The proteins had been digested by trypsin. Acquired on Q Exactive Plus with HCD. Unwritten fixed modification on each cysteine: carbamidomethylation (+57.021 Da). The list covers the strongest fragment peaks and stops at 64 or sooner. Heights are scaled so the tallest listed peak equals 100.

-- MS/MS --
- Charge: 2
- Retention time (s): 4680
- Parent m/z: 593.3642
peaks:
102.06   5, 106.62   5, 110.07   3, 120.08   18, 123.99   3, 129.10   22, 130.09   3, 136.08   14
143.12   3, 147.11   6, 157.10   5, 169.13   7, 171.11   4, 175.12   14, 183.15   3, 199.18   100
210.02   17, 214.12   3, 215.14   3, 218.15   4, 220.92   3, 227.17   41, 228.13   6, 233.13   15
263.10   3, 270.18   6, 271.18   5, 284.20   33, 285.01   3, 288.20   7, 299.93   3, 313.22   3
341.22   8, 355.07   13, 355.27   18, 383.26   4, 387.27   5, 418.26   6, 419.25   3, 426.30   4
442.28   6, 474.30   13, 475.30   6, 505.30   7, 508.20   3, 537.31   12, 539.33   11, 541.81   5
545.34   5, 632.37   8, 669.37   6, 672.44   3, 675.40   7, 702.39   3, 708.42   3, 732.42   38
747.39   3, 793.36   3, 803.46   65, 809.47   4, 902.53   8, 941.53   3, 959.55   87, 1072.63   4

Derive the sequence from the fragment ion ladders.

Precursor: m/z 593.3642; charge: 2+; neutral mass: 1184.714 Da.

y series read C-terminus first; origin at water plus a proton (19.018):
y1 147.11: +128.09 = K
y2 218.15: +71.04 = A
y4 418.26: +200.11 = possibly L/I + S, or T + V
y5 505.30: +87.04 = S
y7 675.40: +170.10 = possibly A + V, or G + L/I
y8 732.42: +57.02 = G
y9 803.46: +71.04 = A
y10 902.53: +99.07 = V
y11 959.55: +57.02 = G
y12 1072.63: +113.08 = L/I
Intact peptide (MH+) less the final y ion: 113.09 = L/I

The b ions, taken from the N-terminus, build up from a proton (1.007):
b2 227.17: +226.16 = perhaps L/I + L/I
b3 284.20: +57.03 = G
b4 383.26: +99.06 = V

The steps fix LLGVAG[170.10]S[200.11]AK, where a mass stands for residues that they leave open. Leu and Ile weigh the same, so both are written L.

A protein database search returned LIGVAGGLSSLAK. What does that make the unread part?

- GL: calculated 170.106, observed 170.10
- SL: calculated 200.116, observed 200.11
The peptide's calculated mass is 1184.713 Da.

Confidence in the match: very strong
Identified fragments: 199.18: a2, 959.55: y11, 803.46: y9, 227.17: b2, 732.42: y8, 284.20: b3, 129.10: y1-H2O, 355.27: a4, 341.22: internal-IGVA, 902.53: y10, 505.30: y5, 675.40: y7, 228.13: internal-GVA, 147.11: y1, 270.18: internal-IGV, 418.26: y4, 157.10: internal-GV, 383.26: b4, 218.15: y2, 1072.63: y12, 171.11: internal-IG, 941.53: y11-H2O, 313.22: y3-H2O, 143.12: internal-IG-CO, 130.09: y1-NH3